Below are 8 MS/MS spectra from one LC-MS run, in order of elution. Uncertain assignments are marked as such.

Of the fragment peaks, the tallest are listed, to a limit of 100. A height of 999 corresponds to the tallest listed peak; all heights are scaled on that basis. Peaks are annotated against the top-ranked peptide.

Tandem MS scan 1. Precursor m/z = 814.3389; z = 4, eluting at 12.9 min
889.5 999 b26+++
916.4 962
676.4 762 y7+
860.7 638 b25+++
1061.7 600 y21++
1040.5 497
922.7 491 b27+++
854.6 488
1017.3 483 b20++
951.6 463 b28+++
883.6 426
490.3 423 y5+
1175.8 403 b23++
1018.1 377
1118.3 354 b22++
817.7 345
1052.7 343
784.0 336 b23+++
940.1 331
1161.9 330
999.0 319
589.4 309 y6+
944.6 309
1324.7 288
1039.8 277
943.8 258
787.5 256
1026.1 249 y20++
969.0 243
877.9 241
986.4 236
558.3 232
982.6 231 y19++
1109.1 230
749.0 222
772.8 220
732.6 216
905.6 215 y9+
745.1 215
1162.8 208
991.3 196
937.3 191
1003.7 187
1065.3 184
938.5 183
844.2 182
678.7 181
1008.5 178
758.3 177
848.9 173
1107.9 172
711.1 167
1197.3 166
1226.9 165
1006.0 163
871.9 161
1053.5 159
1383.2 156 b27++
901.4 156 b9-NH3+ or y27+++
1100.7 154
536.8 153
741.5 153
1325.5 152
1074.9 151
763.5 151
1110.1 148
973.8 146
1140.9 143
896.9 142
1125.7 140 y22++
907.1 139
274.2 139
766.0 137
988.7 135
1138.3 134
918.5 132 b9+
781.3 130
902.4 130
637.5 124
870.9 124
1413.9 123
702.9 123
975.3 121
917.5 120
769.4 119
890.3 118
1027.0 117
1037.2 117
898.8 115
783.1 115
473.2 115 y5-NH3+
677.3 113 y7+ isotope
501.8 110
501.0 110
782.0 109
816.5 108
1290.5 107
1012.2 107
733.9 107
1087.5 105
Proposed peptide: DSGHR(+0.98)GYSGSQASDSEGHSEDSDTQSVSAQGK
Estimated confidence: more likely than not, 65%
Could also be: DSGHRGYSGSQ(+0.98)ASDSEGHSEDSDTQSVSAQGK (less likely, 20%)
Positional isomers that this scan does not fully resolve.

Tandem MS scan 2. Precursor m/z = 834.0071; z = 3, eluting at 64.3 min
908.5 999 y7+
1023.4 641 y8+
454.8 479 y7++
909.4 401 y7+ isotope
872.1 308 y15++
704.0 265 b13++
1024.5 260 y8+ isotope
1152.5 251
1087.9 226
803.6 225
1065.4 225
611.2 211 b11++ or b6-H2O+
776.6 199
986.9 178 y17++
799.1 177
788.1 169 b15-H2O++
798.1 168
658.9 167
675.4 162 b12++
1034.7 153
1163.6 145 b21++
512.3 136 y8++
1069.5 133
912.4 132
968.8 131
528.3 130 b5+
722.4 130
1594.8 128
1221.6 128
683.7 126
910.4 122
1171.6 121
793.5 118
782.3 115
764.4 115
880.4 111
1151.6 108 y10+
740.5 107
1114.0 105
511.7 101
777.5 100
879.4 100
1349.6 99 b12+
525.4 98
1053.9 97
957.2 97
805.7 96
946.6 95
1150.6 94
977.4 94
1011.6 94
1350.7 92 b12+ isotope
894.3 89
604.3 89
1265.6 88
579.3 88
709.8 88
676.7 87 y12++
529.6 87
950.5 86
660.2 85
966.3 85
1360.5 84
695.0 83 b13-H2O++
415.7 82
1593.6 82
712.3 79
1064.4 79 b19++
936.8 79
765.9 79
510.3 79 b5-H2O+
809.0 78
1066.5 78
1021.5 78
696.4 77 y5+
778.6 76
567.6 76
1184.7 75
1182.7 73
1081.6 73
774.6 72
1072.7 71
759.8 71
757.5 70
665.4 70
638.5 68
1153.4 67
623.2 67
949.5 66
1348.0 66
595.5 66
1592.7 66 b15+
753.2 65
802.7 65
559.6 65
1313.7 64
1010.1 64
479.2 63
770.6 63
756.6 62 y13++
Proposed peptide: EVVSLTEAC(+57.02)C(+57.02)AEGADPDC(+57.02)YD(-18.01)TR
Estimated confidence: less likely, 25%
Could also be: EVVSLTEAC(+57.02)C(+57.02)AEGADPDC(+57.02)YDT(-18.01)R (less likely, 10%)
Positional isomers that this scan does not fully resolve.

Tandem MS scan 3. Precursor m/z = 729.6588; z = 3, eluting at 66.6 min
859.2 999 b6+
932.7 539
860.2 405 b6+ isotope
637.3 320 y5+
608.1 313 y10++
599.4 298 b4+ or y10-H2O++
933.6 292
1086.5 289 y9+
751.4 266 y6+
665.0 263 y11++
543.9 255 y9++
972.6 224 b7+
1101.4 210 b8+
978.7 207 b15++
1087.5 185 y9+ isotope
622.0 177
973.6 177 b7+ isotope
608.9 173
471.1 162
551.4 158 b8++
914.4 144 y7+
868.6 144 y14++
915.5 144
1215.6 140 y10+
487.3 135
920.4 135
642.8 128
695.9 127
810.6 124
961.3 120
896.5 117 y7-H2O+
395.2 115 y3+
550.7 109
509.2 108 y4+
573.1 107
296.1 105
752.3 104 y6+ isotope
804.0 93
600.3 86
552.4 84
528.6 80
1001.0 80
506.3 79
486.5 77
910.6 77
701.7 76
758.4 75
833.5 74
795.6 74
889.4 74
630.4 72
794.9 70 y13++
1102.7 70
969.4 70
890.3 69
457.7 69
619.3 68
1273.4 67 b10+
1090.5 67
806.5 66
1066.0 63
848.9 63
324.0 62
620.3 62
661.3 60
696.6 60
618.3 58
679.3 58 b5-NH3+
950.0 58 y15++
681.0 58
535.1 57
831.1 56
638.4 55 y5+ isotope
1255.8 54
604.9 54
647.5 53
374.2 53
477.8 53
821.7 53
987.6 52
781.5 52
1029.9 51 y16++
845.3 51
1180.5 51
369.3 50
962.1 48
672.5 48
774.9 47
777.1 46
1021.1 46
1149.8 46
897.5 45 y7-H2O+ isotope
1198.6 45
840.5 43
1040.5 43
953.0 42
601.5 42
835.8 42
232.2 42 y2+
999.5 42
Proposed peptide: KC(+57.02)YFPYLEN(+0.98)GYNQNYGR
Estimated confidence: almost certain, 99%
Order taken from the database: P5-Y6, N9-G10, G16-R17

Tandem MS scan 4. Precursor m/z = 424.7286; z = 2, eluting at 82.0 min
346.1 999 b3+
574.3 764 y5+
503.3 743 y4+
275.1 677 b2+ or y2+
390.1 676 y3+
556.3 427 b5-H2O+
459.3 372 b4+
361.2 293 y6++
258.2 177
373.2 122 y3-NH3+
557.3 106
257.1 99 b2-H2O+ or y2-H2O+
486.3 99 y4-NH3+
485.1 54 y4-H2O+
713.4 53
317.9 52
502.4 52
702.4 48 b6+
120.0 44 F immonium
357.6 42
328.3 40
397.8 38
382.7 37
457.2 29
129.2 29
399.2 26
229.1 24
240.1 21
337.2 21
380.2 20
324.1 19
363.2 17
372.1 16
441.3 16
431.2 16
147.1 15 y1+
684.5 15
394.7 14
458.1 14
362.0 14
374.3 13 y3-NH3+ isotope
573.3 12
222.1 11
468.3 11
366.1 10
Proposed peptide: (+27.99)-VFALDQK
Estimated confidence: highly likely, 90%
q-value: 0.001
Order taken from the database: D5-Q6

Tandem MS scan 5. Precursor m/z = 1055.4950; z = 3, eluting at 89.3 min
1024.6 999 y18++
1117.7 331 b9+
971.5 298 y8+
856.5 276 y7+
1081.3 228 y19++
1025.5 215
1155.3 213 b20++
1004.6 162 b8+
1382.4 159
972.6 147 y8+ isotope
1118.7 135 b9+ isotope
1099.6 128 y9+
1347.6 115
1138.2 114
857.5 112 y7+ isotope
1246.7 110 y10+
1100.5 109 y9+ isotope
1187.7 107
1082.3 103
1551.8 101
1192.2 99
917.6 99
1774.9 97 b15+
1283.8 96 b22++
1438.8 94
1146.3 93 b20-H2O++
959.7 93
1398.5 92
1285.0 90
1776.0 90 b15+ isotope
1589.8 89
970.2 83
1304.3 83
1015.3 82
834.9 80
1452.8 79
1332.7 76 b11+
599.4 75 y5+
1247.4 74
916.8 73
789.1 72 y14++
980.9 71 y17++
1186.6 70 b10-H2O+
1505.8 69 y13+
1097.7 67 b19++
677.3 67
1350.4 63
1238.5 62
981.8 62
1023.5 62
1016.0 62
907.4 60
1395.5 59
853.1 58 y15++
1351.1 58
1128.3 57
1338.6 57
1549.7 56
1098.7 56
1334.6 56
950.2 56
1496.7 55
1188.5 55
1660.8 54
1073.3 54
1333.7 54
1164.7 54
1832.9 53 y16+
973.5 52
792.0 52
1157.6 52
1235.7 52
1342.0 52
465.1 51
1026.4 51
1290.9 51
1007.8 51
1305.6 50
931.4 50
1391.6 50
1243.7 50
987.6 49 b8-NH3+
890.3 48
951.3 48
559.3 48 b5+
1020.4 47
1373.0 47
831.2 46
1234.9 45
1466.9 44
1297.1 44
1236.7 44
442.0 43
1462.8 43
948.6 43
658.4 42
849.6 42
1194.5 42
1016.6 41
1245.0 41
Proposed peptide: LQETSNW(+31.99)LLSQQQADGSFQDPC(+57.02)PVLDR
Estimated confidence: more likely than not, 80%

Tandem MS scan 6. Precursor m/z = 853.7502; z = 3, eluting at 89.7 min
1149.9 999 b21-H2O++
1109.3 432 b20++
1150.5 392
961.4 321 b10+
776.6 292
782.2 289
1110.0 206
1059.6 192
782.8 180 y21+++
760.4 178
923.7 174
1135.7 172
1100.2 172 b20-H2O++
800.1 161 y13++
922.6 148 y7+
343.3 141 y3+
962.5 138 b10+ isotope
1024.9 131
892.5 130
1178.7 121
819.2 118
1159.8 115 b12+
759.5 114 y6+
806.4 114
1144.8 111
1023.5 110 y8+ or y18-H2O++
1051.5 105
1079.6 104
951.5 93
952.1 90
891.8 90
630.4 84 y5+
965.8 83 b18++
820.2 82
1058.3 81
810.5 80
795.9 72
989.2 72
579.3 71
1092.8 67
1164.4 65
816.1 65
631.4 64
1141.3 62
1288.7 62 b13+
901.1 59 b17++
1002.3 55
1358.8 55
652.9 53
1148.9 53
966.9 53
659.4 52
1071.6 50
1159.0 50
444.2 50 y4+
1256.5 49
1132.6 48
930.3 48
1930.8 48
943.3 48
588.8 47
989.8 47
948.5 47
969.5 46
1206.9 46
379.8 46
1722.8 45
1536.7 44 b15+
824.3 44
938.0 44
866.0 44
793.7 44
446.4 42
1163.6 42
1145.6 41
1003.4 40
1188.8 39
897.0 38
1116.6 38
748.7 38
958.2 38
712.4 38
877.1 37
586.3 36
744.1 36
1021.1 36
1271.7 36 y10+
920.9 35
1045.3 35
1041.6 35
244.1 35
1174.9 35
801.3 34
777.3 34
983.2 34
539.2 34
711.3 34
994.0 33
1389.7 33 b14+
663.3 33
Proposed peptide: (+27.99)-SVPPSASHVAPTETFTYEWTVPK
Estimated confidence: about even, 60%
Could also be: SVPPSAS(+27.99)HVAPTETFTYEWTVPK (less likely, 15%); SVPPS(+27.99)ASHVAPTETFTYEWTVPK (less likely, 5%); S(+27.99)VPPSASHVAPTETFTYEWTVPK (less likely, 5%)
Positional isomers that this scan does not fully resolve.
From protein: Ceruloplasmin (CP, P00450)

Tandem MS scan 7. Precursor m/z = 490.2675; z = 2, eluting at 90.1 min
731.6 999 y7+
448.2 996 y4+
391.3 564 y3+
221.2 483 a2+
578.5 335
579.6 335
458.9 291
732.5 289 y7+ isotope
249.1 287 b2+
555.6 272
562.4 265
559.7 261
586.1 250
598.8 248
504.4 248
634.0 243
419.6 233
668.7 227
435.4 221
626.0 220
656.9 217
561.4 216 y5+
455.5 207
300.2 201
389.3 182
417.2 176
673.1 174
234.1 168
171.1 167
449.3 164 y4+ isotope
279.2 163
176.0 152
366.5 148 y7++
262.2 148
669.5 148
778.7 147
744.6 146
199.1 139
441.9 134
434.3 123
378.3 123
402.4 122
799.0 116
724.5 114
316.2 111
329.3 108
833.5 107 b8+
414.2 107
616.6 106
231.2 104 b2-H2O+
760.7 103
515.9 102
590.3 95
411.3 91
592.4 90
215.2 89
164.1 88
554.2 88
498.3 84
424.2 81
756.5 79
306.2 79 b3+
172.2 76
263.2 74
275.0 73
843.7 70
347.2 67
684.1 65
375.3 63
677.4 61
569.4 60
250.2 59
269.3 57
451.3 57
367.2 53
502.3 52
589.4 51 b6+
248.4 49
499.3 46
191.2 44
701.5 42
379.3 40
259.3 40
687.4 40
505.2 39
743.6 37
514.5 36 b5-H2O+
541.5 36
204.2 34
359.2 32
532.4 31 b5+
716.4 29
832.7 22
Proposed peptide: FTGLIGPM(+15.99)K
Estimated confidence: highly likely, 95%
Could also be: FTGLIGP(+15.99)MK (less likely, 5%)
Positional isomers that this scan does not fully resolve.
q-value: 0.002
From protein: Ceruloplasmin (CP, P00450)
Order taken from the database: F1-T2, P7-M8

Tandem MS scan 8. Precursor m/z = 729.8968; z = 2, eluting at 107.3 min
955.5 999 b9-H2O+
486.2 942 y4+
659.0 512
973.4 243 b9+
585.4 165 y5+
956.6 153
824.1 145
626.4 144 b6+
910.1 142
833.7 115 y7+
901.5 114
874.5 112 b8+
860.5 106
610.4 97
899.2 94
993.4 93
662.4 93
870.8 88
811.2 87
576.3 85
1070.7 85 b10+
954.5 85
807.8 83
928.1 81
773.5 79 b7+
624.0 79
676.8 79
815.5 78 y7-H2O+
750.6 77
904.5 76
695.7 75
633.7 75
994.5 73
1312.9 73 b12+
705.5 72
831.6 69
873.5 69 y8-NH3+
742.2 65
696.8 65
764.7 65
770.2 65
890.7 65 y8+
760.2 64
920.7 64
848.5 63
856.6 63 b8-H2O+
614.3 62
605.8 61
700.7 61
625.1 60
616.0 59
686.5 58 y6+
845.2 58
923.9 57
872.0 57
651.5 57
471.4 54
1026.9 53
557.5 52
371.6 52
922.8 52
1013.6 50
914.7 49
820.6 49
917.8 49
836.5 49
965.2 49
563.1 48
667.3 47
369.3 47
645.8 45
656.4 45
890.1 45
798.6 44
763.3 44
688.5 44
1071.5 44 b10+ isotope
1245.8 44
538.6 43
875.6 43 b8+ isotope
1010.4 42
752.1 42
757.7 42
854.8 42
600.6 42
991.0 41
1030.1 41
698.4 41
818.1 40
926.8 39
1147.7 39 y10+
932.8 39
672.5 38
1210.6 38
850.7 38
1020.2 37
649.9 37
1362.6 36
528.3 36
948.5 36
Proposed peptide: (+27.99)-ALVEQGFTVPEIK
Estimated confidence: highly likely, 90%
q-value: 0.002
From protein: Apolipoprotein B-100 (APOB, P04114)
Order taken from the database: A1-V3, E4-Q5, E11-I12

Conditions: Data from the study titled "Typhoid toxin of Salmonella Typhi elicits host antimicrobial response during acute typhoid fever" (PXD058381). Sample: Homo sapiens. The digestion used trypsin. MS/MS on LTQ Orbitrap Elite, fragmentation by CID. The fragment scans are low resolution (about ±0.5 m/z).